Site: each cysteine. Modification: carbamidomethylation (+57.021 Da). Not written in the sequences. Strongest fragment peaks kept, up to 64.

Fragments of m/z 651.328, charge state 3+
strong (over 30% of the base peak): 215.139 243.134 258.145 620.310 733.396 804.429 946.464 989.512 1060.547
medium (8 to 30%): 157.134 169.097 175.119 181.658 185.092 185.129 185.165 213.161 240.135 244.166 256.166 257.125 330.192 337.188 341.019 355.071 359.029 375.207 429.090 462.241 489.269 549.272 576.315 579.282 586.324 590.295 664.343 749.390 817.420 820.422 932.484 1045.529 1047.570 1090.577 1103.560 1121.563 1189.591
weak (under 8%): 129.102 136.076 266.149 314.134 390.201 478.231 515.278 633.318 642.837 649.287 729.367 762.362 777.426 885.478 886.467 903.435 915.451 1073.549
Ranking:
* TTEPGYLSPSVAVATSM[Oxidation]PK | confident
Chemical formula: C85H138N20O30S; Share of listed intensity explained: 20%; Bond coverage: 9 of 18; Neutral mass: 1950.962 Da; Stretches of unproven order: T1-Y6, S10-V11, V13-A14, S16-M17, P18-K19
Peak assignments:
| m/z | ion |
|---|---|
| 129.102 | y1-H2O+ |
| 136.076 | Imm-Y |
| 185.092 | b2-H2O+ |
| 244.166 | y2+ |
| 314.134 | b3-H2O+ |
| 478.231 | y4+ |
| 579.282 | y5+ |
| 586.324 | y6-CH4SO+ |
| 649.287 | b6+ |
| 749.390 | y7+ |
| 762.362 | b7+ |
| 820.422 | y8+ |
| 946.464 | b9+ |
| 989.512 | y10-NH3+ |
| 1103.560 | y11+ |
Probable second peptide in the scan: LEAGQALASSPMK/2 at m/z 651.84, with b2+ 243.134, y3+ 375.207, y4+ 462.241, y5+ 549.272, y6+ 620.310, y7+ 733.396, y8+ 804.429, y9+ 932.484, y11+ 1060.547, y12+ 1189.591

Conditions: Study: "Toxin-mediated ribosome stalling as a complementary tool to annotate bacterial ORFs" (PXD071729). The sample was taken from Mycobacterium tuberculosis H37Rv. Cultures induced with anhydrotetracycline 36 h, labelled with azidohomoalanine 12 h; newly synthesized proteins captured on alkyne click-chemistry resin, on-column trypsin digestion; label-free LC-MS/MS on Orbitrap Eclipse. Digestion was done with trypsin. Instrument | Orbitrap Eclipse.